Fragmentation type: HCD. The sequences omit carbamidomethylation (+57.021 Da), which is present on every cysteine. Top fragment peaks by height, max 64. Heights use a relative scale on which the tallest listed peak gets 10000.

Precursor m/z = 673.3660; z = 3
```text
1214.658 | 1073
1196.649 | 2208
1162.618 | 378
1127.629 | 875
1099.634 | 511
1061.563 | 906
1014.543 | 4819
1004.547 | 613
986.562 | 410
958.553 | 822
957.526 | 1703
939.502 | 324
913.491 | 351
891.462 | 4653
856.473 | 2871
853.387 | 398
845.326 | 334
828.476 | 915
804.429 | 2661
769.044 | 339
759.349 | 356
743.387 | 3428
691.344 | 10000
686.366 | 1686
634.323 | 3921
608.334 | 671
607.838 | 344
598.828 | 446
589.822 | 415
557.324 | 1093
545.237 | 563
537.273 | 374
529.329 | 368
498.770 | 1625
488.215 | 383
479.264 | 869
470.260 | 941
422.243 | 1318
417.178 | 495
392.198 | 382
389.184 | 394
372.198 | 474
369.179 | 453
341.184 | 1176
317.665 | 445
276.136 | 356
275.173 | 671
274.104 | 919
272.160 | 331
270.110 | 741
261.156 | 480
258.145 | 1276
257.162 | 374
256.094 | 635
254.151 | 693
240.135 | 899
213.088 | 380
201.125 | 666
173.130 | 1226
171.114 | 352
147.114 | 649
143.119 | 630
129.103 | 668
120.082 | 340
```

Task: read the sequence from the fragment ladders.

The neutral mass is 2017.076 Da for the 3+ precursor at m/z 673.3660.

For the y series, read from the C-terminus and start from water plus a proton (19.018):
y1 147.114: +128.096 = K
y2 275.173: +128.059 = Q
y3 422.243: +147.070 = F
y4 537.273: +115.030 = D
y5 634.323: +97.050 = P
y6 691.344: +57.021 = G
y7 804.429: +113.085 = L/I
y8 891.462: +87.033 = S
y9 1004.547: +113.085 = L/I
y10 1061.563: +57.016 = G
y11 1162.618: +101.055 = T
Difference between MH+ and the last y ion: 855.47 = unidentified residues

b series, N-terminal end first, starting from the mass of a proton (1.007):
b? 557.324: +556.317 = unidentified residues
b? 686.366: +129.042 = E
b? 743.387: +57.021 = G
b? 856.473: +113.086 = L/I
b? 957.526: +101.053 = T
b? 1014.543: +57.017 = G
b? 1127.629: +113.086 = L/I
b? 1214.658: +87.029 = S

From these steps alone: <gap 556.317>EGLTGLSLGPDFQK. L = Leu or Ile.

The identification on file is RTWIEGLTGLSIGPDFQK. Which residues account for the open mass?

556.317 Da is RTWI, whose residues add up to 556.312.
Peptide mass: 2017.063 Da (calculated).

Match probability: 99%
Peak labels:
120.082	Imm-F
129.103	y_1-H2O
143.119	int. GL-CO
147.114	y_1
171.114	int. GL
173.130	int. LS-CO
201.125	int. LS
213.088	int. PD
254.151	int. GLT-H2O
257.162	y_2-H2O
258.145	y_2-NH3
270.110	int. GPD
272.160	int. GLT
275.173	y_2
276.136	int. FQ
317.665	y_5²⁺
372.198	b_6²⁺
417.178	int. GPDF
422.243	y_3
470.260	b_8-H2O²⁺
479.264	b_8²⁺
488.215	int. PDFQ
498.770	b_9-H2O²⁺
529.329	a_4
537.273	y_4
557.324	b_4
598.828	b_11-H2O²⁺
607.838	b_11²⁺
634.323	y_5
686.366	b_5
691.344	y_6
743.387	b_6
804.429	y_7
828.476	a_7
856.473	b_7
891.462	y_8
939.502	b_8-H2O
957.526	b_8
1004.547	y_9
1014.543	b_9
1061.563	y_10
1099.634	a_10
1127.629	b_10
1162.618	y_11
1196.649	b_11-H2O
1214.658	b_11